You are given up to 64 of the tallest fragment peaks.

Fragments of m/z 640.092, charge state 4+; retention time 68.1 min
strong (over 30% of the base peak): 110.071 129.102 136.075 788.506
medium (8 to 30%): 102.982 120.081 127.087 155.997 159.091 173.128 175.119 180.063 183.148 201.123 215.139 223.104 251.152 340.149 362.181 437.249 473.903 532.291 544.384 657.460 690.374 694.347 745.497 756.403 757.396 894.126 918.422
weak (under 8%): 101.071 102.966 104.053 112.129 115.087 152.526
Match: SIVHPSYNSNTLNNDIMLIK[+43.0058]LK
Confidence in the match: tentative
Marked peaks: 544.38 [y4]; 657.46 [y5]; 788.51 [y6]; 201.12 [b2]; 437.25 [b4]; 129.10 [y1-H2O]; 173.13 [a2]; 104.05 [imm M]; 110.07 [imm H]; 136.08 [imm Y]

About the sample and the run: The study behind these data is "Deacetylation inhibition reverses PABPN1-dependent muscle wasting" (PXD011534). Source organism: Mus musculus. Sample conditions: genotype: PABPN1 knockdown (shRNA); extract: acetyl-lysine peptide enrichment. Proteins were cut into peptides with trypsin. The measurements were made on Q Exactive.